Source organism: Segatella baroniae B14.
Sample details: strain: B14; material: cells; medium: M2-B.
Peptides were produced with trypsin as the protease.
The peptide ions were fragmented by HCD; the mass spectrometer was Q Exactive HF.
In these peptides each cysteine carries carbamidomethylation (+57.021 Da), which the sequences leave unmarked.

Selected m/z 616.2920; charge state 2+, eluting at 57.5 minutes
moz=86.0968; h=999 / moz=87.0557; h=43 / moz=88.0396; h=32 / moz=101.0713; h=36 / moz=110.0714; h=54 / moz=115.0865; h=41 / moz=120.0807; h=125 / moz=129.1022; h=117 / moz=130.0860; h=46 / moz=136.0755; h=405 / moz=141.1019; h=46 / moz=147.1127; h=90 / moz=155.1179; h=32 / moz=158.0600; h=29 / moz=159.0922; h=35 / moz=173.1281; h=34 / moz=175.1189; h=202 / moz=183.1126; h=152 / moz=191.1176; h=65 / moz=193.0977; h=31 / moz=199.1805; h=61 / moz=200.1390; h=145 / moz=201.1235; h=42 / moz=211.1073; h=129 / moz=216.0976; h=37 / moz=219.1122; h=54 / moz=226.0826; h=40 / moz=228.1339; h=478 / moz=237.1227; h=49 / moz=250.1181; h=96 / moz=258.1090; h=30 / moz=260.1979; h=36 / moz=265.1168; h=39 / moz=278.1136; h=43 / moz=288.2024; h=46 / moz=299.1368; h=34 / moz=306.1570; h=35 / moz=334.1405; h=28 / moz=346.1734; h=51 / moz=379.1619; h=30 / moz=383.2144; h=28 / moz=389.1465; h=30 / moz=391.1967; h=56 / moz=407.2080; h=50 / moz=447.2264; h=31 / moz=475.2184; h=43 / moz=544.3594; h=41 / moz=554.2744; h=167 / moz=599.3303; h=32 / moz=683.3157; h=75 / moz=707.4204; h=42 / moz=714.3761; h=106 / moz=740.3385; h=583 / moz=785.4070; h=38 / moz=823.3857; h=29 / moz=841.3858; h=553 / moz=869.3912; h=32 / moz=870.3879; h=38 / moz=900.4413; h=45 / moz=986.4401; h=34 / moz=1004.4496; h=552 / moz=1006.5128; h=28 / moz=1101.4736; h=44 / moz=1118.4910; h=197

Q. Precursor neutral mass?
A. Subtract 1.00728 from the m/z and multiply the result by 2: 1230.569 Da.

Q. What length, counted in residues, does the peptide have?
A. 10 amino acid residues.

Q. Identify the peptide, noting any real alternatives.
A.
- INYTGEFTMR (prob. 0.99)

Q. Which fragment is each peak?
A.
imm L/I 86.0968
imm N 87.0557
imm F 120.0807
imm Y 136.0755
y1 175.1189
a2 200.1390
b2-NH3 211.1073
b2 228.1339
internal-YT-CO 237.1227
internal-NY-CO 250.1181
internal-YT 265.1168
internal-NY 278.1136
y2 306.1570
internal-GEF 334.1405
internal-NYT 379.1619
b3 391.1967
y3 407.2080
b4-NH3 475.2184
y4 554.2744
y5 683.3157
y6 740.3385
y7 841.3858
y8-H2O 986.4401
y8 1004.4496
y9-NH3 1101.4736
y9 1118.4910

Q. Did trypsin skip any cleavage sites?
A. Missed sites: 0.

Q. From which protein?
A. TonB-dependent receptor, plug (PBR_0581, D8DXS4), residues 248 to 257.